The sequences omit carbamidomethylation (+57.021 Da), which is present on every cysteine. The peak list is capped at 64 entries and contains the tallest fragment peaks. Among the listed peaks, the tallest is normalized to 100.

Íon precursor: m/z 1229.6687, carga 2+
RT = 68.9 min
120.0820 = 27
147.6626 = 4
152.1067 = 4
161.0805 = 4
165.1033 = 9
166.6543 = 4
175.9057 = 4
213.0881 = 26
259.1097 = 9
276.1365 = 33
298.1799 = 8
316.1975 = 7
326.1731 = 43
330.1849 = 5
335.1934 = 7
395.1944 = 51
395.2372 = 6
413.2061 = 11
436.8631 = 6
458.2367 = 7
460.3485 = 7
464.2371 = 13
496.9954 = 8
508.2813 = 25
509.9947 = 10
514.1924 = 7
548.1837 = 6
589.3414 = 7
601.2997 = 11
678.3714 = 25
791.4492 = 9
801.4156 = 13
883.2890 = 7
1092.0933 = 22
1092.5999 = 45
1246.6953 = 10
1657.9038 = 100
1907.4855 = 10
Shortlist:
1. FQPDLSLPTNVQVEVITIESTK | 90%
Molecular formula: C110H180N26O37 | Mass error: +9.2 ppm | Bonds covered: 8 of 21 | Protein: Gamma-parvin (PARVG, Q9HBI0) | Residues: 150-171 | Precursor neutral mass: 2457.323 Da | Residues whose order the peaks leave open: F1-Q2, P3-L5, S6-L7, P8-V11, Q12-V15, T17-I18, S20-K22
Marked peaks:
120.0820 = 27 (Imm-F)
147.6626 = 4 (?)
152.1067 = 4 (?)
161.0805 = 4 (?)
165.1033 = 9 (?)
166.6543 = 4 (?)
175.9057 = 4 (?)
213.0881 = 26 (int(PD))
259.1097 = 9 (b2-NH3)
276.1365 = 33 (b2)
298.1799 = 8 (?)
316.1975 = 7 (?)
326.1731 = 43 (int(PDL))
330.1849 = 5 (?)
335.1934 = 7 (y3)
395.1944 = 51 (?)
395.2372 = 6 (?)
413.2061 = 11 (int(PDLS))
436.8631 = 6 (?)
458.2367 = 7 (?)
460.3485 = 7 (?)
464.2371 = 13 (y4)
496.9954 = 8 (?)
508.2813 = 25 (?)
509.9947 = 10 (?)
514.1924 = 7 (?)
548.1837 = 6 (?)
589.3414 = 7 (?)
601.2997 = 11 (b5)
678.3714 = 25 (y6)
791.4492 = 9 (y7)
801.4156 = 13 (b7)
883.2890 = 7 (?)
1092.0933 = 22 (y20++)
1092.5999 = 45 (y20++ isotope)
1246.6953 = 10 (y11)
1657.9038 = 100 (y15)
1907.4855 = 10 (?)

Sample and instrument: The sample material stems from Homo sapiens. Cleaved with trypsin. The data were collected using HCD fragmentation.